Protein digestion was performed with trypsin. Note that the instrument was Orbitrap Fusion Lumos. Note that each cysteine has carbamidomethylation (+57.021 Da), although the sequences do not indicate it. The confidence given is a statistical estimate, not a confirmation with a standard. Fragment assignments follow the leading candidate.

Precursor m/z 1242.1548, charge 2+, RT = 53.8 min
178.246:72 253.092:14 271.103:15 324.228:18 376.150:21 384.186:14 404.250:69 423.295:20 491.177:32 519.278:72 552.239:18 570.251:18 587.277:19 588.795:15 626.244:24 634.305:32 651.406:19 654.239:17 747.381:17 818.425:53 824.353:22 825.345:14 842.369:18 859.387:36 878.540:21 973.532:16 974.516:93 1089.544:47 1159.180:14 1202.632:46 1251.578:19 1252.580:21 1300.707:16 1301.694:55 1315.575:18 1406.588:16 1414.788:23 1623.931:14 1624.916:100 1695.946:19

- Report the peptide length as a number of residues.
  The peptide is 26 residues long.

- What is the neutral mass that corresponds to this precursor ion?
  It is 2482.295 Da, since (m/z − 1.00728) × 2 gives that value.

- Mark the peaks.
  404.250: y4, 519.278: y5 +N[Deamidated], 634.305: y6 +D, 747.381: y7 +L, 818.425: y8 +A, 974.516: y10 +GV, 1089.544: y11 +D, 1202.632: y12 +I, 1301.694: y13 +V, 1414.788: y14 +I, 1624.916: y16 +PL, 1695.946: y17 +A, 587.277: b7, 859.387: b10 +SNA, 271.103: b4-H2O, 384.186: b5-H2O, 570.251: b7-NH3, 842.369: b10-NH3, 324.228: internal-PLI, 423.295: internal-PLIV, 651.406: internal-PLIVID

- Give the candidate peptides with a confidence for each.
  GGSSLNASNAPLIVIDGVALDN[Deamidated]TGVK (very high)